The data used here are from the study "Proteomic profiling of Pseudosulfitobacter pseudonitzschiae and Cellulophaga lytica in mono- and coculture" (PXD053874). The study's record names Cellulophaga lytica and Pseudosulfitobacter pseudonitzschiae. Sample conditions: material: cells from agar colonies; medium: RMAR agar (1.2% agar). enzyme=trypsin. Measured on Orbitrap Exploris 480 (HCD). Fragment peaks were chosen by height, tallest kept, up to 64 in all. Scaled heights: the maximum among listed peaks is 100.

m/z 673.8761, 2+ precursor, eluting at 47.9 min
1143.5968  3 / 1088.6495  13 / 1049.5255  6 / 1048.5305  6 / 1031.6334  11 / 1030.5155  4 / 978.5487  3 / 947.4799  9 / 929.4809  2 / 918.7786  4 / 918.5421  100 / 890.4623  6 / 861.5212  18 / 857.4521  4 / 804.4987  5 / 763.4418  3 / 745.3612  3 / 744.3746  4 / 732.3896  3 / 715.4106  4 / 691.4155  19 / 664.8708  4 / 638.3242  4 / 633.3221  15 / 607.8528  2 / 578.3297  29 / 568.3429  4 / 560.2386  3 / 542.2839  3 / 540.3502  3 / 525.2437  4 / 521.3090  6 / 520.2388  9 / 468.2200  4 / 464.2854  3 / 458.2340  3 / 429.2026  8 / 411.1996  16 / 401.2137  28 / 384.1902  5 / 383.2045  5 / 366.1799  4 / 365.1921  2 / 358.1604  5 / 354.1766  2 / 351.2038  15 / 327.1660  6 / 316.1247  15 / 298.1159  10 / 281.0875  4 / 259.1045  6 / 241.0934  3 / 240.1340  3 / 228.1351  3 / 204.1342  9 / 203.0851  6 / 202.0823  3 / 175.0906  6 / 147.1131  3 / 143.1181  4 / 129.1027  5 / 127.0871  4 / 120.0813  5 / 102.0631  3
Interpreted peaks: 120.08 = Imm-F, 129.10 = y1-H2O, 147.11 = y1, 202.08 = GGS internal, 204.13 = y2, 228.14 = GIG internal, 241.09 = b4-H2O, 259.10 = b4, 298.12 = b5-H2O, 316.12 = b5, 351.20 = y3, 411.20 = b6-H2O, 464.29 = y4, 468.22 = b7-H2O, 521.31 = y5, 525.24 = b8-H2O, 578.33 = y6, 607.85 = y14-H2O²⁺, 638.32 = b9-H2O, 664.87 = p-H2O²⁺, 691.42 = y7, 804.50 = y8, 861.52 = y9, 918.54 = y10, 978.55 = b13-H2O, 1031.63 = y11, 1088.65 = y12
Hits:
1. GGGSGIGGLLGGLFGK	0.99
Modifications: none
Elemental formula: C60H99N17O18
Explained intensity: 62%
Bond coverage: 12 of 15
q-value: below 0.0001
Protein match: DUF937 domain-containing protein (Celly_2992, F0RCS7)
Residues: 199-214
Species: Cellulophaga lytica
Precursor neutral mass: 1345.738 Da
Another precursor seems to contribute: AMLEDIAILTGGTVISEER/3 at m/z 673.36, with 203.09 = b2, 520.24 = y4, 560.24 = b5, 633.32 = y5, 732.39 = y6, 890.46 = y8, 947.48 = y9, 1048.53 = y10